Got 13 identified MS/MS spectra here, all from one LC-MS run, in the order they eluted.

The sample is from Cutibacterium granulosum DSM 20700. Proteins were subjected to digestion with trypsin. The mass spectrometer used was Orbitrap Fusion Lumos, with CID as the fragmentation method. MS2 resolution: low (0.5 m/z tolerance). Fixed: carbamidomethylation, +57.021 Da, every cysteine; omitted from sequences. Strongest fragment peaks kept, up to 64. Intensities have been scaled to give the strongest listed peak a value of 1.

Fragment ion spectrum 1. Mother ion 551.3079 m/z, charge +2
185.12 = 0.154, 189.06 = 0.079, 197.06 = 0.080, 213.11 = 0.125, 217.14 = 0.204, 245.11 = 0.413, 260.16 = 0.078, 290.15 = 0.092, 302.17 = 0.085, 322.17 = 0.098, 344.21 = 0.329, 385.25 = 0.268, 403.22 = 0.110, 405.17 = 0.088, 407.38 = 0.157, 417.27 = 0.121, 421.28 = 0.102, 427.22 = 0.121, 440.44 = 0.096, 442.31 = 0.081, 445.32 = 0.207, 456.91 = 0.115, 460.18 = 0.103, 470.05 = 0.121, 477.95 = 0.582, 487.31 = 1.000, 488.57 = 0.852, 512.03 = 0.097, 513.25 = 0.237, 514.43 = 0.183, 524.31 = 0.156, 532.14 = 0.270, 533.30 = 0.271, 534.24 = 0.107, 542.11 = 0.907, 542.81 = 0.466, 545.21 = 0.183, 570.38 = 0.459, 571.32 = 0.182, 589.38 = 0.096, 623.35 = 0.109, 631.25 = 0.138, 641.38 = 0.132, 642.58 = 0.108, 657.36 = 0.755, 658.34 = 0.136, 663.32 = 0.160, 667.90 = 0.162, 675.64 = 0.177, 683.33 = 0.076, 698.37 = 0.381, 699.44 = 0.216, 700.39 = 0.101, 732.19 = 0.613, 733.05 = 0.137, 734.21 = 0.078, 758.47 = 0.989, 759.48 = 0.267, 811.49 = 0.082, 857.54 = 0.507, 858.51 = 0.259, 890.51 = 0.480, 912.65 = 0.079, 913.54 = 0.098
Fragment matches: 513.25: y5; 570.38: y6; 657.36: y7; 758.47: y8; 857.54: y9; 477.95: y10++; 245.11: b2; 344.21: b3; 445.32: b4; 589.38: b6; 427.22: b4-H2O; 217.14: a2; 417.27: a4; 542.11: precursor-H2O++; 658.34: y7 13C; 759.48: y8 13C; 858.51: y9 13C
Peptide candidates:
- FPVTSGPLAGR (confident)
Taxon: Cutibacterium granulosum

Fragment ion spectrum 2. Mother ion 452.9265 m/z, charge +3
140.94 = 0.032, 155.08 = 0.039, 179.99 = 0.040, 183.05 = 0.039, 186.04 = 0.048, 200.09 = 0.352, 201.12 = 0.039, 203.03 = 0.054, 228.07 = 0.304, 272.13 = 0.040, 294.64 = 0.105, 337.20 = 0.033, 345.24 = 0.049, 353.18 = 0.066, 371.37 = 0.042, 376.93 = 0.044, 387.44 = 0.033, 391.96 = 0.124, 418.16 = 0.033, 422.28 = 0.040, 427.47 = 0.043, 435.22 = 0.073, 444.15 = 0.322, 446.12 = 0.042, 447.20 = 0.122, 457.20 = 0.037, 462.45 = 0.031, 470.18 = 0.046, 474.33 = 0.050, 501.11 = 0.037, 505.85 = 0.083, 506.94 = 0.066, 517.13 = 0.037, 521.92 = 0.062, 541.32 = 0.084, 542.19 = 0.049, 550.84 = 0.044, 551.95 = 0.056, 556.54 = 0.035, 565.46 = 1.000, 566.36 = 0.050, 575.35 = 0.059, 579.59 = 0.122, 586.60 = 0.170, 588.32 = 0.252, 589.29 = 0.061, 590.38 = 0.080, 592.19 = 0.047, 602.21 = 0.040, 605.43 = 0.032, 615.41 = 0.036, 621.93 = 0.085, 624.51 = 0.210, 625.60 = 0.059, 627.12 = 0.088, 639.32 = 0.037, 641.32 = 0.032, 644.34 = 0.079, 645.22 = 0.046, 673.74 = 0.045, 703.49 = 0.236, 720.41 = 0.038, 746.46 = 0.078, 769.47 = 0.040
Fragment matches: 345.24: y3; 588.32: y5; 294.64: y5++; 391.96: y7++; 565.46: y10++; 621.93: y11++; 228.07: b2; 575.35: b5; 769.47: b7; 444.15: b4-H2O; 200.09: a2; 447.20: precursor-H2O+++; 589.29: y5 13C
Peptide candidates:
- NLSFIPPKDGLR (confident)

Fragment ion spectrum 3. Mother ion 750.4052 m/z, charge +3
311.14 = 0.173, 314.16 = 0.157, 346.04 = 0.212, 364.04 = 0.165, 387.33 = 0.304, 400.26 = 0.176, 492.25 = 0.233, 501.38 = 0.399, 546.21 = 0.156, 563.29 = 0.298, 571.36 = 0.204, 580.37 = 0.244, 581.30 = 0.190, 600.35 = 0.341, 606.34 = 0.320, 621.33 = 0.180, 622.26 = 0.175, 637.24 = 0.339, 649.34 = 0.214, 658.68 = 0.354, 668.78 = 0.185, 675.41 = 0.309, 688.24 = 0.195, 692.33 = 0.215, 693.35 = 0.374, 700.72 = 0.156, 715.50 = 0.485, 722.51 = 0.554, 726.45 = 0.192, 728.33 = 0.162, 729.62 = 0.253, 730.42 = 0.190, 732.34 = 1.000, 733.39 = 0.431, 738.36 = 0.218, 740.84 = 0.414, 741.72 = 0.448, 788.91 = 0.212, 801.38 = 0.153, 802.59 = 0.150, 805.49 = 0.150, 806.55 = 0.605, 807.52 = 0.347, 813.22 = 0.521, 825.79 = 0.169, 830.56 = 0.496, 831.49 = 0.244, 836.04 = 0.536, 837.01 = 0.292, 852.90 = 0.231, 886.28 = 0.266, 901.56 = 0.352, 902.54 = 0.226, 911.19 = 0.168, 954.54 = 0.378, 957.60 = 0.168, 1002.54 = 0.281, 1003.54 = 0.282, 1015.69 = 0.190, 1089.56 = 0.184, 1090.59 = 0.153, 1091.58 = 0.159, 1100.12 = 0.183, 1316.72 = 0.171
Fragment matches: 501.38: y5; 600.35: y6; 715.50: y7; 830.56: y8; 901.56: y9; 1002.54: y10; 1089.56: y11; 658.68: y13++; 722.51: y14++; 886.28: y17++; 954.54: y18++; 580.37: b5; 693.35: b6; 806.55: b7; 825.79: b15++; 649.34: y13-H2O++; 807.52: b7 13C; 831.49: y8 13C; 902.54: y9 13C; 1090.59: y11 13C
Peptide candidates:
- IIDHTLLKPESTADDVAALAR (probable)
Taxon: Cutibacterium granulosum

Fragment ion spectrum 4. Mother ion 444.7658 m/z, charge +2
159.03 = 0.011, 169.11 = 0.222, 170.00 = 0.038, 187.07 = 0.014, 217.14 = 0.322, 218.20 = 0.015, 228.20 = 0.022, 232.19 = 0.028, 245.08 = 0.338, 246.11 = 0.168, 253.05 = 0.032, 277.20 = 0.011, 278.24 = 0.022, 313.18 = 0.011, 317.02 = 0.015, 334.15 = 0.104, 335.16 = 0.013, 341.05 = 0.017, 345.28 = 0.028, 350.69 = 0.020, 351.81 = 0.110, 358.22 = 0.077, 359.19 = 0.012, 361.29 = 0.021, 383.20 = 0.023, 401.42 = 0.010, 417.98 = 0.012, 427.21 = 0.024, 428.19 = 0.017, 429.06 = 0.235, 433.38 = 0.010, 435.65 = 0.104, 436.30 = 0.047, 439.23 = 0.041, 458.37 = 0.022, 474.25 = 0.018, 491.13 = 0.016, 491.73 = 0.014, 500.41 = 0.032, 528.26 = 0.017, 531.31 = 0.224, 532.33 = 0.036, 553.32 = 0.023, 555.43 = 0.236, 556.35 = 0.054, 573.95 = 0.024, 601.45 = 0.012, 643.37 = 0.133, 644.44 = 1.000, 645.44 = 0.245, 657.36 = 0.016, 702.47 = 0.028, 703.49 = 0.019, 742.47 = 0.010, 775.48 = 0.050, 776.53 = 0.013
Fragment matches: 361.29: y3; 531.31: y5; 644.44: y6; 775.48: y7; 245.08: b2; 358.22: b3; 643.37: b6; 228.20: y2-H2O; 217.14: a2; 500.41: a5; 435.65: precursor-H2O++; 359.19: b3 13C; 532.33: y5 13C; 645.44: y6 13C; 776.53: y7 13C
Peptide candidates:
- LMLGIDVK (confident)

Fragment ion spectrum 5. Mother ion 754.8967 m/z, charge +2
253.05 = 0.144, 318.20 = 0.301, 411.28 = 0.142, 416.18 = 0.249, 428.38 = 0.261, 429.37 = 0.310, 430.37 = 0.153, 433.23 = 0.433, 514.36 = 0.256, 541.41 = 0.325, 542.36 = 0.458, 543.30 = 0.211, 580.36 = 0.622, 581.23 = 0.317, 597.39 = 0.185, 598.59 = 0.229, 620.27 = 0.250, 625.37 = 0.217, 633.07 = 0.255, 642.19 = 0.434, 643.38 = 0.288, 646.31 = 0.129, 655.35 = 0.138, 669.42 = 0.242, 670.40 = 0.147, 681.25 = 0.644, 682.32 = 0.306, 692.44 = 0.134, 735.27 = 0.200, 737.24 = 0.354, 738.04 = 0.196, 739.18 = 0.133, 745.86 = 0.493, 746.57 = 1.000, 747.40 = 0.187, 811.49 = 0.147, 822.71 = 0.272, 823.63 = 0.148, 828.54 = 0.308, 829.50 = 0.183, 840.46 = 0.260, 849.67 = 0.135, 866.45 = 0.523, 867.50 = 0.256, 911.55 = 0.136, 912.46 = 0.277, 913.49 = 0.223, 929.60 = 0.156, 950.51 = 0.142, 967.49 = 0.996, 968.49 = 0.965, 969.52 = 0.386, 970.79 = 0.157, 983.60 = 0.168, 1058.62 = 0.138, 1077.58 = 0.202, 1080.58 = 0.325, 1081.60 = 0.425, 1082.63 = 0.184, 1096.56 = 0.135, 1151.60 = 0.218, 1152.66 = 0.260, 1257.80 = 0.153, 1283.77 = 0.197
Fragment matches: 318.20: y3; 433.23: y4; 580.36: y5; 681.25: y6; 866.45: y8; 967.49: y9; 1080.58: y10; 1151.60: y11; 642.19: y12++; 429.37: b4; 542.36: b5; 643.38: b6; 828.54: b8; 929.60: b9; 416.18: y4-NH3; 411.28: b4-H2O; 625.37: b6-H2O; 811.49: b8-NH3; 911.55: b9-H2O; 912.46: b9-NH3; 1058.62: b10-H2O; 514.36: a5; 745.86: precursor-H2O++; 543.30: b5 13C; 581.23: y5 13C; 682.32: y6 13C; 829.50: b8 13C; 867.50: y8 13C
Peptide candidates:
- LLMALTNATFDNGK (confident)

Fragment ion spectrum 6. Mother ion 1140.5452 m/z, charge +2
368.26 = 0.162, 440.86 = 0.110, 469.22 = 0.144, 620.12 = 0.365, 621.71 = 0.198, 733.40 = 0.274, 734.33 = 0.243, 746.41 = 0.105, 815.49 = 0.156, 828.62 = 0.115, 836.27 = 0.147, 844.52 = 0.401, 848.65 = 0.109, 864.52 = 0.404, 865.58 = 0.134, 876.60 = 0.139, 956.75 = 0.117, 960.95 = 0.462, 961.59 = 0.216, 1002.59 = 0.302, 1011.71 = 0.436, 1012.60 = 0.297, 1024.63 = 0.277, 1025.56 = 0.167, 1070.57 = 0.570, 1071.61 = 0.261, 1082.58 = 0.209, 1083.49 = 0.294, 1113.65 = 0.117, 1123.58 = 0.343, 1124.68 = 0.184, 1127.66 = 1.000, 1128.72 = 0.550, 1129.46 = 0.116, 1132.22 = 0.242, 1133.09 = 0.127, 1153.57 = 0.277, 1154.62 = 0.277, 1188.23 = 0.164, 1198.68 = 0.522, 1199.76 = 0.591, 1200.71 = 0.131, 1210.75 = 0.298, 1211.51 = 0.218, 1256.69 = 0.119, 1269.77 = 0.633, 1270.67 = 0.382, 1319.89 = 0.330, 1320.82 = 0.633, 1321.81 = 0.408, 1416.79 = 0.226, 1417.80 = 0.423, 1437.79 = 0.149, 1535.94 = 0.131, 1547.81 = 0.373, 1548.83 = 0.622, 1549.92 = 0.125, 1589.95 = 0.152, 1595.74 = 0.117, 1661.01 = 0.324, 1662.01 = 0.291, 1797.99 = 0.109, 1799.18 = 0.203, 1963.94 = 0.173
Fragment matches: 844.52: y8; 1070.57: y10; 1127.66: y11; 1198.68: y12; 1269.77: y13; 1416.79: y14; 1547.81: y15; 1661.01: y16; 1797.99: y17; 368.26: b3; 620.12: b5; 733.40: b6; 864.52: b7; 1011.71: b8; 1082.58: b9; 1153.57: b10; 1210.75: b11; 1963.94: b18; 865.58: b7 13C; 1012.60: b8 13C; 1071.61: y10 13C; 1128.72: y11 13C; 1270.67: y13 13C; 1662.01: y16 13C
Peptide candidates:
- MHVDHLMFAAGPEGLEVEAAR (probable)
Taxon: Cutibacterium granulosum

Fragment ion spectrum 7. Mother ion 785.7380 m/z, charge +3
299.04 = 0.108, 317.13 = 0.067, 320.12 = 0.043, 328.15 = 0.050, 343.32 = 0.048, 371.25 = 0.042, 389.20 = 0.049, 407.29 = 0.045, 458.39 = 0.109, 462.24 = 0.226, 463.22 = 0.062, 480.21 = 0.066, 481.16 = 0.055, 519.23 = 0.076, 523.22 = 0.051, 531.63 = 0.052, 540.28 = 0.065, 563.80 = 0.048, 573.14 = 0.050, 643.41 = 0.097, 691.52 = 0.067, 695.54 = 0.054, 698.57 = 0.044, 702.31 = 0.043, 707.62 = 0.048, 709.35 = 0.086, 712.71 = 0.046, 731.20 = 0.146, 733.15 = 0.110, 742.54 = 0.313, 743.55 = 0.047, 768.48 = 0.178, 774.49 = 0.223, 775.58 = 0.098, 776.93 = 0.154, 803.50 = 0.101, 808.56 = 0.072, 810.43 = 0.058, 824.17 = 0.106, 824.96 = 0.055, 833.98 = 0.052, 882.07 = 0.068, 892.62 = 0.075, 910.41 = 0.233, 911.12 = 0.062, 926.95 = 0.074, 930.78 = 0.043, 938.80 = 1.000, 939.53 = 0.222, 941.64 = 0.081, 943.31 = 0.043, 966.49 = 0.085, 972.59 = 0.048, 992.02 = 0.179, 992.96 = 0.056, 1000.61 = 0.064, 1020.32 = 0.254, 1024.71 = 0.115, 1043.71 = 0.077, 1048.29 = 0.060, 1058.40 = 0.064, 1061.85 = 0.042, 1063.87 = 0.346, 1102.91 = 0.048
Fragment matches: 695.54: y12++; 731.20: y13++; 774.49: y14++; 824.17: y15++; 910.41: y17++; 938.80: y18++; 1020.32: y19++; 1063.87: y20++; 733.15: y21+++; 317.13: b4; 480.21: b5; 709.35: b8; 966.49: b11; 1024.71: y9-H2O; 299.04: b4-H2O; 462.24: b5-H2O; 519.23: b6-H2O; 463.22: b5-H2O 13C
Peptide candidates:
- SAASYGGDVSAFVTPTVTEALRR (probable)
Taxon: Cutibacterium granulosum

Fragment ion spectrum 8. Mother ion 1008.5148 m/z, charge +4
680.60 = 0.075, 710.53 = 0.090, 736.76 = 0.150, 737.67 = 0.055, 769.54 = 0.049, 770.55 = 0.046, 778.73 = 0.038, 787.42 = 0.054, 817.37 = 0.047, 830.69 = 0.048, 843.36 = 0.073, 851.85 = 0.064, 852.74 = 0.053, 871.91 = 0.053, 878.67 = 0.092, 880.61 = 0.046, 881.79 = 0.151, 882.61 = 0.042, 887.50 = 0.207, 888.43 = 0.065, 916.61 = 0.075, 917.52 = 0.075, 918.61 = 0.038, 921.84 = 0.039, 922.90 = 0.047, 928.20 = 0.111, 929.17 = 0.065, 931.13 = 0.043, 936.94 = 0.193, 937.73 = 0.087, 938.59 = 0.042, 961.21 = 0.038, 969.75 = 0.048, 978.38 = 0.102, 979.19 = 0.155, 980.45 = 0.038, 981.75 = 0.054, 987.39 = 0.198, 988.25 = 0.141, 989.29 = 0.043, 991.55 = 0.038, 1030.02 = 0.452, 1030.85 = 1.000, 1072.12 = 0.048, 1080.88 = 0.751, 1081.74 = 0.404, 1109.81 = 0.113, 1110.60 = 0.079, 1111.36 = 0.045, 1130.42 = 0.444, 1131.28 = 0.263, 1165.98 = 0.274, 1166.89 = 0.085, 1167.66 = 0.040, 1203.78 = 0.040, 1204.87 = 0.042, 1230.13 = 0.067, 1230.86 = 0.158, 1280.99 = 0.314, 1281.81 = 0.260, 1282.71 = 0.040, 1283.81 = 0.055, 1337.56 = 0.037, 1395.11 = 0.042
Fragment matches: 817.37: y6; 980.45: y7; 881.79: y14++; 1030.02: y17++; 1080.88: y18++; 1130.42: y19++; 1165.98: y20++; 1230.13: y21++; 1280.99: y22++; 769.54: b7; 916.61: b8; 736.76: b13++; 936.94: b17++; 987.39: b18++
Peptide candidates:
- IRQDNAAFLSQNITEAVTPTVPEGYVHVYHQYTIR (probable)

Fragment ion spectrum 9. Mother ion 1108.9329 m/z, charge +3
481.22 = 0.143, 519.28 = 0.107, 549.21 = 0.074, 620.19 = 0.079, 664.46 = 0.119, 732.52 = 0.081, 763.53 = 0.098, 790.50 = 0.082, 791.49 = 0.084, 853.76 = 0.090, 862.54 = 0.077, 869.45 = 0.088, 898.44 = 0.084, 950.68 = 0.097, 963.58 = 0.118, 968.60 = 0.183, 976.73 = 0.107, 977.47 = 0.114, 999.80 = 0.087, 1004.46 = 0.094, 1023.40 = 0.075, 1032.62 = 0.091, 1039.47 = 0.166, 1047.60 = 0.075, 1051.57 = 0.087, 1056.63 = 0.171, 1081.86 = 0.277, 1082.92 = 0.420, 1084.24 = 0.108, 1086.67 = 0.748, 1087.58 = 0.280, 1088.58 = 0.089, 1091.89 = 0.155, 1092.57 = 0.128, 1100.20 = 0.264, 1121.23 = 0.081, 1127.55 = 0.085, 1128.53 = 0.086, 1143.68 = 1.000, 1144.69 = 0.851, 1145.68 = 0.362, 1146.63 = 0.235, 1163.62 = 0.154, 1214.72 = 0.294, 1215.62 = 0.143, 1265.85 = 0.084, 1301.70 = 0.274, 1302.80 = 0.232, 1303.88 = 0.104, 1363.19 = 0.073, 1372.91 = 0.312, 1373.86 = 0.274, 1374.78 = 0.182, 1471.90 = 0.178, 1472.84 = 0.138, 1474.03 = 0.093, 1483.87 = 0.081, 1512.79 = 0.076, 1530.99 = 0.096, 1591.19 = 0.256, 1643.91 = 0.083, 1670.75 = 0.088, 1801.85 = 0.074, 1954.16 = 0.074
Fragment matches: 519.28: y5; 1086.67: y10; 1143.68: y11; 1214.72: y12; 1301.70: y13; 1372.91: y14; 1471.90: y15; 898.44: y18++; 976.73: y19++; 1081.86: y21++; 1163.62: b11; 1643.91: b15; 977.47: b18++; 1091.89: b21++; 1032.62: b10-H2O; 1082.92: b21-H2O++; 1087.58: y10 13C; 1144.69: y11 13C; 1215.62: y12 13C; 1302.80: y13 13C; 1472.84: y15 13C
Peptide candidates:
- SVDLSTNYLGLPLRNPIVASAGPIQQTTDGVK (probable)
Taxon: Cutibacterium granulosum

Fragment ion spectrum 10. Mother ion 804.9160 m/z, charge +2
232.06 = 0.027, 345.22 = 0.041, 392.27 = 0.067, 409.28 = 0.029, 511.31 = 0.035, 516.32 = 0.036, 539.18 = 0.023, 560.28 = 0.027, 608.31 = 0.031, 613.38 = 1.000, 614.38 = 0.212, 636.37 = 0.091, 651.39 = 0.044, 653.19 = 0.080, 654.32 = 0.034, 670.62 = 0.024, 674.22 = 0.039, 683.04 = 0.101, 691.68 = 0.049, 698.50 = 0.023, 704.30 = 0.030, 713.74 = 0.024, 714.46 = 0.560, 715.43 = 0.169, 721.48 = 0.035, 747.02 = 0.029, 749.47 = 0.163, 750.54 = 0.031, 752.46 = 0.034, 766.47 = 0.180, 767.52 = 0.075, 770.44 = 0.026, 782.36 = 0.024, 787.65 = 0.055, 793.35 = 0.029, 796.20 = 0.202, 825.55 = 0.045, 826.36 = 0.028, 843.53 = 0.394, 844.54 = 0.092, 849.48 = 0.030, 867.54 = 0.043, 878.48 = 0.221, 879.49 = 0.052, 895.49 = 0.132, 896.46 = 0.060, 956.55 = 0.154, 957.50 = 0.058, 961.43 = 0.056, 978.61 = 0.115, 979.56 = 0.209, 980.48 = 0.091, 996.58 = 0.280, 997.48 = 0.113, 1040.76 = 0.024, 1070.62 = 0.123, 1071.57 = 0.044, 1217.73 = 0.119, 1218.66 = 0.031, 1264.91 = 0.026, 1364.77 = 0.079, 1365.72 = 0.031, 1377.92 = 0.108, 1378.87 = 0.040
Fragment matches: 345.22: y3; 516.32: y5; 613.38: y6; 714.46: y7; 843.53: y8; 956.55: y9; 1070.62: y10; 1217.73: y11; 1364.77: y12; 683.04: y12++; 392.27: b3; 766.47: b6; 895.49: b7; 996.58: b8; 1377.92: b12; 825.55: y8-H2O; 636.37: b5-NH3; 749.47: b6-NH3; 878.48: b7-NH3; 978.61: b8-H2O; 979.56: b8-NH3; 511.31: a4; 867.54: a7; 796.20: precursor-H2O++; 614.38: y6 13C; 715.43: y7 13C; 750.54: b6-NH3 13C; 767.52: b6 13C; 826.36: y8-H2O 13C; 844.54: y8 13C; 879.49: b7-NH3 13C; 896.46: b7 13C; 957.50: y9 13C; 980.48: b8-NH3 13C; 997.48: b8 13C; 1071.57: y10 13C; 1218.66: y11 13C; 1365.72: y12 13C; 1378.87: b12 13C
Peptide candidates:
- MIFFNLETPGNIGR (confident)
Taxon: Cutibacterium granulosum

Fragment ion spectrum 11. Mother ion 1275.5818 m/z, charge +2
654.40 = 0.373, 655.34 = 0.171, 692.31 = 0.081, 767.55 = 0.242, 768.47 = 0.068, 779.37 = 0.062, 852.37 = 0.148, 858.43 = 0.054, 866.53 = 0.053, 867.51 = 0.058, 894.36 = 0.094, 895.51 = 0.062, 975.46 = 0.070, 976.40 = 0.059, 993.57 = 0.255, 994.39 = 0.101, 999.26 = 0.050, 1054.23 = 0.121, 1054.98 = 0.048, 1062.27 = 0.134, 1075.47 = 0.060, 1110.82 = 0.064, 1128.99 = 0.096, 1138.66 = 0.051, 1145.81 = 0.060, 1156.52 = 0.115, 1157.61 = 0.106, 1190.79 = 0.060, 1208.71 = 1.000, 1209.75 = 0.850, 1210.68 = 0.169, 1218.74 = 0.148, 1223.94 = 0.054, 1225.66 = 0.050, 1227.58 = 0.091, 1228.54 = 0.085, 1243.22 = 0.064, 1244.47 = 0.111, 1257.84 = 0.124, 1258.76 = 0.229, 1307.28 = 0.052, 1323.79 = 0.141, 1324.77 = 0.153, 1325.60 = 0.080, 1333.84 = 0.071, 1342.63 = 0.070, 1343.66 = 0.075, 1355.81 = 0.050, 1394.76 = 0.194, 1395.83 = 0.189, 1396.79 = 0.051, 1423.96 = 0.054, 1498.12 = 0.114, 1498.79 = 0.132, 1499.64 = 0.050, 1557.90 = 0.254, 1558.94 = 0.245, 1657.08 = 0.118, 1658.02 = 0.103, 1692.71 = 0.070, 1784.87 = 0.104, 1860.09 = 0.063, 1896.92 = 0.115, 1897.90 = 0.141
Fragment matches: 654.40: y5; 767.55: y6; 866.53: y7; 1208.71: y11; 1323.79: y12; 1394.76: y13; 1557.90: y14; 1657.08: y15; 692.31: b5; 779.37: b6; 894.36: b7; 993.57: b8; 1156.52: b9; 1227.58: b10; 1342.63: b11; 1896.92: b17; 1190.79: y11-H2O; 975.46: b8-H2O; 1138.66: b9-H2O; 655.34: y5 13C; 768.47: y6 13C; 895.51: b7 13C; 994.39: b8 13C; 1157.61: b9 13C; 1209.75: y11 13C; 1228.54: b10 13C; 1395.83: y13 13C; 1558.94: y14 13C; 1658.02: y15 13C; 1897.90: b17 13C
Peptide candidates:
- DWQDFSDVYADPSSAVLPHSWK (probable)

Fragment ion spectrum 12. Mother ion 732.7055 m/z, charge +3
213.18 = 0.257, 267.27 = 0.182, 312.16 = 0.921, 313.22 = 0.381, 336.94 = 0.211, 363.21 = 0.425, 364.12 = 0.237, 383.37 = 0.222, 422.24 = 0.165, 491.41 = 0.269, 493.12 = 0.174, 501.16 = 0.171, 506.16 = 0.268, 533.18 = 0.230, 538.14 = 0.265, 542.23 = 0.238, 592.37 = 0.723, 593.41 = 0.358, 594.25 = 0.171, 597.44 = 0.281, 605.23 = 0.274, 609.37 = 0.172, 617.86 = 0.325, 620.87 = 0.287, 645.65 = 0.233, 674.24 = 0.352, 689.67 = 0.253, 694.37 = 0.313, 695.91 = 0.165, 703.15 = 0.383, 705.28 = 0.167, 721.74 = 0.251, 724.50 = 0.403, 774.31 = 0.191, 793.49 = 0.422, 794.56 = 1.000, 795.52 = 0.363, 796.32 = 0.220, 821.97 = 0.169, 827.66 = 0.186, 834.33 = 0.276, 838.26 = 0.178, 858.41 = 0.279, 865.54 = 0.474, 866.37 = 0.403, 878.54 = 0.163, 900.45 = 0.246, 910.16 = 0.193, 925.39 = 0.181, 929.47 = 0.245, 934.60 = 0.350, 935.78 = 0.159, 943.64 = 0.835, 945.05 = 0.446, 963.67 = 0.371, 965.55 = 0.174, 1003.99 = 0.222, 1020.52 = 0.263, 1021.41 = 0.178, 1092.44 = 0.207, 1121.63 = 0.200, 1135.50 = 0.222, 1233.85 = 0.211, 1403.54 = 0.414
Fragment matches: 363.21: y3; 491.41: y4; 592.37: y5; 794.56: y7; 865.54: y8; 724.50: y12++; 213.18: b2; 312.16: b3; 593.41: y5 13C; 795.52: y7 13C
Peptide candidates:
- VLVPGGLLCCYVATTTQMGR (probable)
Taxon: Cutibacterium granulosum

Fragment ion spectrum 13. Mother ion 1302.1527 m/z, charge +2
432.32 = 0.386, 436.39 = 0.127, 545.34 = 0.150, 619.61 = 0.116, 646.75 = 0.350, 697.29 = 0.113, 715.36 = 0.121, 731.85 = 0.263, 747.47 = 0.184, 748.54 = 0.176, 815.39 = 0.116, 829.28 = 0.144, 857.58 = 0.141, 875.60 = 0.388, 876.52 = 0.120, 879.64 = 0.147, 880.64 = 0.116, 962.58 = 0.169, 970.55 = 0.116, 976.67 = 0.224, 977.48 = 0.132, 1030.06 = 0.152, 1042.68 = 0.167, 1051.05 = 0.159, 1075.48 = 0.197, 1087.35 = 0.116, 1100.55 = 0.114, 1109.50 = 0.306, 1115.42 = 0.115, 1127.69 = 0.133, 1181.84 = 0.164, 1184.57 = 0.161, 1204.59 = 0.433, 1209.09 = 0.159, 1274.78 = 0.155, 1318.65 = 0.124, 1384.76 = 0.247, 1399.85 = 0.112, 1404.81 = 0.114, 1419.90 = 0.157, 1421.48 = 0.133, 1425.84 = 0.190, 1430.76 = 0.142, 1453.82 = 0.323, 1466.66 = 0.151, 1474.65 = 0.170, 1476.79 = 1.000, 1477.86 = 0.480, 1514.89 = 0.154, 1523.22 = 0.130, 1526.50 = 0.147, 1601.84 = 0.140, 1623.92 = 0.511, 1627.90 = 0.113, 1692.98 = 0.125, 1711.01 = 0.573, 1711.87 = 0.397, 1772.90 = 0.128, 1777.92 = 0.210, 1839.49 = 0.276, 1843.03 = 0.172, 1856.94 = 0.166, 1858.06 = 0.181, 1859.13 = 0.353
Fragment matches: 432.32: y4; 545.34: y5; 747.47: y7; 875.60: y8; 976.67: y9; 1204.59: y11; 1318.65: y12; 1419.90: y13; 1476.79: y14; 1623.92: y15; 1711.01: y16; 1858.06: y17; 1127.69: b10; 1184.57: b11; 1399.85: b13; 1514.89: b14; 1627.90: b15; 1856.94: b17; 857.58: y8-H2O; 1692.98: y16-H2O; 962.58: b9-H2O; 1109.50: b10-H2O; 876.52: y8 13C; 977.48: y9 13C; 1477.86: y14 13C; 1711.87: y16 13C
Peptide candidates:
- IAEVADFFSFGTNDLTQTTLGISR (confident)